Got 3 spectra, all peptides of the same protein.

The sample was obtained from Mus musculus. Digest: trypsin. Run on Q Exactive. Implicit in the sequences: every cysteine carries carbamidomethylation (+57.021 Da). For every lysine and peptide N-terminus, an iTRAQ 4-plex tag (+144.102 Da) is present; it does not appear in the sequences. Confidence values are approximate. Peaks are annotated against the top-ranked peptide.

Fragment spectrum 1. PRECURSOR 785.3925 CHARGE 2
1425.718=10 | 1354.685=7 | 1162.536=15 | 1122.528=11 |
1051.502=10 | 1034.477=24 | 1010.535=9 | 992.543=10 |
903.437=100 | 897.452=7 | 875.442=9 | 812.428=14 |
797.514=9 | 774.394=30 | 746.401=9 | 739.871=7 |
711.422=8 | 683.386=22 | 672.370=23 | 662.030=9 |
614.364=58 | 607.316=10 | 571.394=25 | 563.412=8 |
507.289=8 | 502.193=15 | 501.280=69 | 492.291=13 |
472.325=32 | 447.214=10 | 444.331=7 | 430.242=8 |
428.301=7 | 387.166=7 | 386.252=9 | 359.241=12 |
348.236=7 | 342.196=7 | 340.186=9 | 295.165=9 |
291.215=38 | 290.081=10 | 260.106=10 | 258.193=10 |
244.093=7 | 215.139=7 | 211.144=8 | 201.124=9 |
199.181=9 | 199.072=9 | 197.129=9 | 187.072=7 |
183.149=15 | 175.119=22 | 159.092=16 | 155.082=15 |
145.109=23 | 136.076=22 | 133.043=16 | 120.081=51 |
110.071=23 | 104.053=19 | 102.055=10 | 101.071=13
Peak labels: 903.44 b6+, 501.28 b3+, 614.36 b4+, 774.39 b5+, 1034.48 b7+, 145.11 tag ion, 136.08 immonium Y, 104.05 immonium M, 133.04 immonium C(cam), 1162.54 b8+, 101.07 immonium Q, 102.06 immonium E, 1051.50 y8-H2O+, 258.19 b1+, 746.40 a5+, 875.44 a6+, 386.25 b2+, 295.17 y2+
Hits: {"LQDLCEMQLLY": 0.99}

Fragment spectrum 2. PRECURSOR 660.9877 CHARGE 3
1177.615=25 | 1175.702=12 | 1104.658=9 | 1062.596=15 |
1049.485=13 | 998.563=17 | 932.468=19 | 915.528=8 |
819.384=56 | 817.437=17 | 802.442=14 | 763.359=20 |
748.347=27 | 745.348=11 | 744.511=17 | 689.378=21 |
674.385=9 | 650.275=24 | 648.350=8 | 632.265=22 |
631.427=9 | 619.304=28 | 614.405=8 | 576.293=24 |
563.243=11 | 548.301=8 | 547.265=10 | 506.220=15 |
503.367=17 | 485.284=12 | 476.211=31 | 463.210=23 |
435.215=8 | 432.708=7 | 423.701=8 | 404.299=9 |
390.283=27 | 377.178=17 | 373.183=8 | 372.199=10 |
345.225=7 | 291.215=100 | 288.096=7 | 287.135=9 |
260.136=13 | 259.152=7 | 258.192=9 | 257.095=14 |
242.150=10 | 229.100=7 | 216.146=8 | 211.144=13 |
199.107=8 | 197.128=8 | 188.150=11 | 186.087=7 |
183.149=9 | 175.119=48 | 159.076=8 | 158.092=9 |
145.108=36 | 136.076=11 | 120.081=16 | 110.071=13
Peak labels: 819.38 y7+, 175.12 y1+, 145.11 tag ion, 476.21 b3+, 619.30 y5+, 748.35 y6+, 650.28 b5+, 632.27 b5-H2O+, 763.36 b6+, 932.47 y8+, 377.18 y3+, 506.22 y4+, 1049.49 b9+, 745.35 b6-H2O+, 563.24 b4+, 287.14 TGQ internal, 158.09 y1-NH3+
Hits: {"ESN(+0.98)SSLTGQLAELESDR": 0.95}

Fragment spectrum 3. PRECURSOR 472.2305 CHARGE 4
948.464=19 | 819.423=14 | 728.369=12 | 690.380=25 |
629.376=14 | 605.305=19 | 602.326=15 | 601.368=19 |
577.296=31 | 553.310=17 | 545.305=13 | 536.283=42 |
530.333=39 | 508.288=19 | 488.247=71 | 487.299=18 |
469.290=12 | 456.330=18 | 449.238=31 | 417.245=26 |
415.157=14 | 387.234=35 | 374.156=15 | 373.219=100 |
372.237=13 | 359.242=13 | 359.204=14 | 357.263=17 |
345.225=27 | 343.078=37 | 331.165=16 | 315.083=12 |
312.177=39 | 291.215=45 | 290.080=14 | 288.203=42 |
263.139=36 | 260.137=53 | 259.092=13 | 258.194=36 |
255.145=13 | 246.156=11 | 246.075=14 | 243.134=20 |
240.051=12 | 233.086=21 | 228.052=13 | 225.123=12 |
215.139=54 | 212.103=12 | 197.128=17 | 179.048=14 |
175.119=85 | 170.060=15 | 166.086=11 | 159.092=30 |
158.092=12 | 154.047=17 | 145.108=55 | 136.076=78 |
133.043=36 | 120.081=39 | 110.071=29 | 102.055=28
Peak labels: 373.22 b2+, 175.12 y1+, 136.08 immonium Y, 145.11 tag ion, 260.14 b1+, 536.28 b3+, 312.18 y2+, 133.04 immonium C(cam), 577.30 y4+, 449.24 y3+, 110.07 immonium H, 102.06 immonium E, 345.23 a2+, 690.38 y5+, 508.29 a3+, 948.46 y7+, 819.42 y6+, 158.09 y1-NH3+, 225.12 y3++
Hits: {"N(+0.98)LYCELEELQHHR": 0.99}

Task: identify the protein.
Coiled-coil domain-containing protein 136 (Ccdc136, Q3TVA9).

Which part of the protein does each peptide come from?
ESNSSLTGQLAELESDR (242-258), NLYCELEELQHHR (317-329), LQDLCEMQLLY (606-616).

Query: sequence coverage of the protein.
The coverage comes to 41 of 1136 residues, or 4%.